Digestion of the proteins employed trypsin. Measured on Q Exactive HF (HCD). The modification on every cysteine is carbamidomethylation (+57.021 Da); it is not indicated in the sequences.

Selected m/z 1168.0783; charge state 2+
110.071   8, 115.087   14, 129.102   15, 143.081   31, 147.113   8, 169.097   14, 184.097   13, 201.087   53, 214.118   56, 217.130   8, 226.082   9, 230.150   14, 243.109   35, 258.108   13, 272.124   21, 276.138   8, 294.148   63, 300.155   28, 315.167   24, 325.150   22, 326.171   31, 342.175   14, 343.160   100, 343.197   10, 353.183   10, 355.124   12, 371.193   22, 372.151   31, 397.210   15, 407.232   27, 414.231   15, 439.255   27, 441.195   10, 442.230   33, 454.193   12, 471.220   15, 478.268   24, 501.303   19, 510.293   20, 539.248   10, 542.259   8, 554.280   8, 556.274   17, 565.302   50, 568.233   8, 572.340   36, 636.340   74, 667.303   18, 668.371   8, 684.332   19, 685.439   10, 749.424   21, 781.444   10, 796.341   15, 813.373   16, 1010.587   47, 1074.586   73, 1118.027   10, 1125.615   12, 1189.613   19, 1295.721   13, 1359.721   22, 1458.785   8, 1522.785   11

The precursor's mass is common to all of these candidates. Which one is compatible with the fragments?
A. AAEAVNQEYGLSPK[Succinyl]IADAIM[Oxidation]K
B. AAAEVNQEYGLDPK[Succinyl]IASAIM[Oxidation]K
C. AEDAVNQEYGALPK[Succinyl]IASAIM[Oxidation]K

(B)
Series b and y, matched ions: 14 for A, 18 for B and 9 for C.

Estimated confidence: 0.99
Annotation:
a2 115.09
y1-H2O 129.10
b2 143.08
y1 147.11
int. AE 201.09
b3 214.12
y2-CH4SO 230.15
int. NQ 243.11
int. QE 258.11
int. AAE 272.12
y2-H2O 276.14
y2 294.15
int. AEV 300.16
a4 315.17
b4-H2O 325.15
int. PK[Succinyl] 326.17
int. VNQ 342.18
b4 343.16
int. IASA 343.20
int. AAEV 371.19
int. NQE 372.15
y3 407.23
a5 414.23
int. PK[Succinyl]I 439.26
int. DPK[Succinyl] 441.20
b5 442.23
int. EVNQ 471.22
y4 478.27
y5-CH4SO 501.30
int. PK[Succinyl]IA 510.29
b6-NH3 539.25
int. LDPK[Succinyl] 554.28
b6 556.27
y5 565.30
y6-CH4SO 572.34
y6 636.34
b7-NH3 667.30
b7 684.33
y7 749.42
b8-NH3 796.34
b8 813.37
y9-CH4SO 1010.59
y9 1074.59
y10-CH4SO 1125.62
y10 1189.61
y12-CH4SO 1295.72
y12 1359.72
y13-CH4SO 1458.79
y13 1522.79